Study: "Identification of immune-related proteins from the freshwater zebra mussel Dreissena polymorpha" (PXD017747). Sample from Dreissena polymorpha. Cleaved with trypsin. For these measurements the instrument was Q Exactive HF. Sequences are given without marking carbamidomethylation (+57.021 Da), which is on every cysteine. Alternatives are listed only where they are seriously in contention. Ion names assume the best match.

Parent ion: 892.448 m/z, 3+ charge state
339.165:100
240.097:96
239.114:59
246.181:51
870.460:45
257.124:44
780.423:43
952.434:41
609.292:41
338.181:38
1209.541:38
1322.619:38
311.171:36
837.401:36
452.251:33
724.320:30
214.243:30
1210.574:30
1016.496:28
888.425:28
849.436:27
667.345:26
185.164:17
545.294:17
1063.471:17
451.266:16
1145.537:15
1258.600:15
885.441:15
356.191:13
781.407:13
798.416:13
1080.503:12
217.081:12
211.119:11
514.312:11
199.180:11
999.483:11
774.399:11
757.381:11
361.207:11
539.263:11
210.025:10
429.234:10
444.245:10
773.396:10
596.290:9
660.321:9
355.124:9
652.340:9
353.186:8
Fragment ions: 217.081 -> int SE | 239.114 -> b2-H2O | 240.097 -> b2-NH3 | 246.181 -> y2 | 257.124 -> b2 | 338.181 -> b3-H2O | 339.165 -> b3-NH3 | 356.191 -> b3 | 361.207 -> y3 | 429.234 -> int VISE | 444.245 -> y4-CH4SO | 451.266 -> b4-H2O | 452.251 -> b4-NH3 | 545.294 -> y5-CH4SO | 609.292 -> y5 | 660.321 -> y6-CH4SO | 667.345 -> b6-H2O | 724.320 -> y6 | 780.423 -> b7-H2O | 781.407 -> b7-NH3 | 798.416 -> b14 2+ | 837.401 -> y7 | 888.425 -> y8-CH4SO | 952.434 -> y8 | 1016.496 -> y9-CH4SO | 1063.471 -> y9-NH3 | 1080.503 -> y9 | 1145.537 -> y10-CH4SO | 1209.541 -> y10 | 1322.619 -> y11
Matches:
1. QQVISEIKGNQQLEQDLDTM(ox)DVK (very high)
Monoisotopic mass: 2674.3120 Da
Matched intensity: 73%
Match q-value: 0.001